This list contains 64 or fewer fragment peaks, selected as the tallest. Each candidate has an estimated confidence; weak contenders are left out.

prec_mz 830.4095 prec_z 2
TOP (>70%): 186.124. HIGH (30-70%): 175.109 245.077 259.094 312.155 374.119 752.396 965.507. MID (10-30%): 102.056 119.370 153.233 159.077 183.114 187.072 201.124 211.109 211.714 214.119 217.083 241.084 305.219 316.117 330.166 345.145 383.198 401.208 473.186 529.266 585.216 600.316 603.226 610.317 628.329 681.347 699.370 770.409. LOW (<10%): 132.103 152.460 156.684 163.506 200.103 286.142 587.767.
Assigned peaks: 102.056: a1, 175.109: y2, 217.083: b2, 286.142: y3-H2O, 312.155: b3-H2O, 316.117: int ADE, 330.166: b3, 345.145: int SAAD, 374.119: int DEE, 383.198: b4-H2O, 401.208: b4, 529.266: b5, 610.317: b6-H2O, 628.329: b6, 699.370: b7, 752.396: b8-H2O, 770.409: b8
Possible sequences:
1) ESIAQVAAISAADEEVG [very high]
Mods: none | Explained intensity: 42% | Cleavages seen: 8 of 16 | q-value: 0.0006 | Order not shown by the fragments: E1-S2, I9-E15, V16-G17

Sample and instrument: The sample was prepared from Bacillus subtilis subsp. subtilis str. 168. Sample details: strain: 168. The proteins had been digested by trypsin. Mass spectrometer: Q Exactive.